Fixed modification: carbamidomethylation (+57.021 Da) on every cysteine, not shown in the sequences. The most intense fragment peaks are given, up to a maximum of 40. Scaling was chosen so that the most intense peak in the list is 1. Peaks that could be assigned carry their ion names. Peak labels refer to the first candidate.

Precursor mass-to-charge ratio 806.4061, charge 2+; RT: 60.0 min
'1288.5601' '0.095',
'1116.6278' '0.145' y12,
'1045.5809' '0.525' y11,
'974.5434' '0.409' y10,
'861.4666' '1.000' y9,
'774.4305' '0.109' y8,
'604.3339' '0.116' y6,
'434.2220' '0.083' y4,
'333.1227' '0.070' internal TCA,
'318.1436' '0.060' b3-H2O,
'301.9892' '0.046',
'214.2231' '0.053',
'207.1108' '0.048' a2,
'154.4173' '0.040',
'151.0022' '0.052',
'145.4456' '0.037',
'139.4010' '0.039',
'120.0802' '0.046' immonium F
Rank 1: FSTCAAISGIGLTDAK 90%
Mods: only the fixed ones; Formula: C69H114N18O24S; Monoisotopic mass: 1610.7974 Da; Matched intensity: 88%; Bonds covered: 7 of 15; Measured neutral mass: 1610.798 Da; Residues whose order the peaks leave open: F1-C4, G9-I10, G11-L12, T13-K16

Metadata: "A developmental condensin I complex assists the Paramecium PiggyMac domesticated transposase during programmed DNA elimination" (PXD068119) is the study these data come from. Sample organism: Paramecium tetraurelia. Protease: trypsin. The instrument used was timsTOF Pro 2.